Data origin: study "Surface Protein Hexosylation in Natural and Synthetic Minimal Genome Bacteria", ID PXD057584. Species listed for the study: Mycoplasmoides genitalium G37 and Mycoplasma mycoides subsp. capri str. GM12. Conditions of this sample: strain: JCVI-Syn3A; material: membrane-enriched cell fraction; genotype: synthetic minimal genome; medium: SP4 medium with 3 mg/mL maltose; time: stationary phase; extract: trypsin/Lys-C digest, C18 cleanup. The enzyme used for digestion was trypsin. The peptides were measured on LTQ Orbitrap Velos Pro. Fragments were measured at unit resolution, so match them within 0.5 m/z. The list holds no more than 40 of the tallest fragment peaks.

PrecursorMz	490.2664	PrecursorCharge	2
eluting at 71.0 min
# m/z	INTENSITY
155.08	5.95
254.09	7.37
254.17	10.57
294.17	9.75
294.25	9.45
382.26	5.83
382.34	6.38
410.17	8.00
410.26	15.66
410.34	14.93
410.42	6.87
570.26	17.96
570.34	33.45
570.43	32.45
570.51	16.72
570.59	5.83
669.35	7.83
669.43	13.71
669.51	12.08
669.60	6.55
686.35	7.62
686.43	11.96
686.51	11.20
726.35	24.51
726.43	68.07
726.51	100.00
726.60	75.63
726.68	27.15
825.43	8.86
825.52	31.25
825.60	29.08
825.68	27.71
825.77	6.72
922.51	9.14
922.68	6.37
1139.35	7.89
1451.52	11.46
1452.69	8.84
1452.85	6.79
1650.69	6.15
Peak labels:
294.17	y2
570.34	y4
669.43	y5
726.51	y6
825.52	y7
922.51	y8
155.08	b2
254.17	b3
410.26	b5
686.43	b7
382.34	a5
Sequence: GPVGVFEFK (fairly confident)
Modifications: none
Chemical formula: C48H70N10O12
Intensity explained: 34%
Bonds covered: 6 of 8
Protein: Phosphoglycerate kinase (pgk, P62415)
Specificity: one end was not made by the enzyme